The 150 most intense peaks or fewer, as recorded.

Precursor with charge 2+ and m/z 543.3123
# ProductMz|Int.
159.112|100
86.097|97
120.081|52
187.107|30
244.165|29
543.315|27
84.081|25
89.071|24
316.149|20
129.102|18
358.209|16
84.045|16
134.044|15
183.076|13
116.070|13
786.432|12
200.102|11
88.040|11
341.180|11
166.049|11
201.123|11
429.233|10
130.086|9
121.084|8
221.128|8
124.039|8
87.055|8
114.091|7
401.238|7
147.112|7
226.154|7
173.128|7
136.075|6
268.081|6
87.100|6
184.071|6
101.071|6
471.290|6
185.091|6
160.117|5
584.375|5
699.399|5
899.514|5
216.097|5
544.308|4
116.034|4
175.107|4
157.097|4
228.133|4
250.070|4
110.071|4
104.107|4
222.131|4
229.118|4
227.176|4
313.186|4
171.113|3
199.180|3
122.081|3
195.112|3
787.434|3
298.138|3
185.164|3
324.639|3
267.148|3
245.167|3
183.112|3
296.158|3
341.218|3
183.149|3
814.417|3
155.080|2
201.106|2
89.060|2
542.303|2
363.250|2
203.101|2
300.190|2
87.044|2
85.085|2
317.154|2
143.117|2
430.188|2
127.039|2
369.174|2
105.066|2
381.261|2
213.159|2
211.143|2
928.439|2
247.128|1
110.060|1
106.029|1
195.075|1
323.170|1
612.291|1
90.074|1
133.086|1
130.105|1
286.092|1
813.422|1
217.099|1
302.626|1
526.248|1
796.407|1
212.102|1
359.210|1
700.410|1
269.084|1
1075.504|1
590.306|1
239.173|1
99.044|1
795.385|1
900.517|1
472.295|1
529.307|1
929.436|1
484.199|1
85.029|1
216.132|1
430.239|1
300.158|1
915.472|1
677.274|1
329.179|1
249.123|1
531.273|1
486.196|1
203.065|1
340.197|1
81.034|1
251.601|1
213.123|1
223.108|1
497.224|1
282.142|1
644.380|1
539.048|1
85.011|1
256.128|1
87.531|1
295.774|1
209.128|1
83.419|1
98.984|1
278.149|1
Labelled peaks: 84.081 [imm. K-NH3], 85.085 [imm. K-NH3 isotope], 86.097 [imm. L/I], 87.055 [imm. N], 87.100 [imm. L/I isotope], 88.040 [imm. D], 129.102 [y1-H2O], 130.086 [y1-NH3], 130.105 [y1-H2O isotope], 147.112 [y1], 159.112 [a2], 160.117 [a2 isotope], 173.128 [int. LS-CO], 183.112 [int. LS-H2O], 185.164 [int. VL-CO], 187.107 [b2], 199.180 [int. II-CO], 201.123 [int. LS], 203.065 [int. SD], 212.102 [int. NP], 213.159 [int. VL], 226.154 [y2-H2O], 227.176 [int. II], 228.133 [int. IN], 229.118 [int. DI], 244.165 [y2], 245.167 [y2 isotope], 298.138 [int. LSD-H2O], 300.190 [b3], 316.149 [int. LSD], 317.154 [int. LSD isotope], 340.197 [y3-H2O], 341.180 [y3-NH3], 341.218 [int. IIN], 358.209 [y3], 359.210 [y3 isotope], 429.233 [int. LSDI], 430.239 [int. LSDI isotope], 471.290 [y4], 472.295 [y4 isotope], 543.315 [precursor++], 584.375 [y5], 699.399 [y6], 786.432 [y7], 787.434 [y7 isotope], 899.514 [y8], 900.517 [y8 isotope]
Peptide: SVLSDIINPK
Reliability: 99%
Chemical formula: C48H84N12O16 | Monoisotopic mass: 1084.6128 Da | Protein match: Probable pectinesterase A (pmeA, A2QK82) | Observed mass: 1084.610 Da | Specificity: one end was not made by the enzyme

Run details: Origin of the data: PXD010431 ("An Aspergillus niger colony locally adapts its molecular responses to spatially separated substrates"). Organism of origin: Aspergillus niger. Conditions of this sample: extract: tryptic peptides. The protein sample was treated with trypsin for digestion. Spectra from Q Exactive.